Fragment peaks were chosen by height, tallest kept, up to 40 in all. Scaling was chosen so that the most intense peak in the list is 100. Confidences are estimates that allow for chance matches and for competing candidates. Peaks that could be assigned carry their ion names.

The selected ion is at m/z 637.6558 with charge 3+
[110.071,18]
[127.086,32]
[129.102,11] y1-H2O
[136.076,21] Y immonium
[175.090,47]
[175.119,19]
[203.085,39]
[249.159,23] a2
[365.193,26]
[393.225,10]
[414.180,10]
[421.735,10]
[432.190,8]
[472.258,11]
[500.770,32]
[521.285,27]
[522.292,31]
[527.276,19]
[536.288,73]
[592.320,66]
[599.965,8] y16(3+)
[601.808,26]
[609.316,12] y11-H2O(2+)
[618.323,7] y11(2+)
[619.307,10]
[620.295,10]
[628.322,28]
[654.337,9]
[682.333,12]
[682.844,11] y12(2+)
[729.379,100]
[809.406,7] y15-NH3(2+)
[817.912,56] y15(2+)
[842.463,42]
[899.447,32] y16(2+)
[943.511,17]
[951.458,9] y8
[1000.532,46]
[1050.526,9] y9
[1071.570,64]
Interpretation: IYGNVEGKVTSDRCELK
Est. probability: 90%
PTMs: none; Mass error: -5.9 ppm; Explained intensity: 20%; Bond coverage: 6 of 16; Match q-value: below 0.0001; Species: Akkermansia muciniphila; Neutral mass: 1909.946 Da; Residues the ladder does not order: G3-V5, G7-K8, T10-K17
Probable second peptide in the scan: AMAGTLHAQFAR [z=2] - y1 175.119, b2 203.085, y3 393.225, b5 432.190, y4 521.285, y5 592.320, b7 682.333, y6 729.379, y7 842.463, y8 943.511, y9 1000.532, y10 1071.570

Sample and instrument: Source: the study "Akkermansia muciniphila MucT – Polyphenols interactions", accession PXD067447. Derived from Akkermansia muciniphila ATCC BAA-835. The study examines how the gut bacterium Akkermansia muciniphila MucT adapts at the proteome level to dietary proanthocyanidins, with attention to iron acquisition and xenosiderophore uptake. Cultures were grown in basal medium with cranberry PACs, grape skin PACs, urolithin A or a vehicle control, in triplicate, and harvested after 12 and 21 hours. Conditions of this sample: strain: MucT (ATCC BAA-835); material: cells; medium: basal medium; treatment: vehicle control; time: 21 h. Protease for the digest: trypsin. Measured on Orbitrap Exploris 480 (HCD).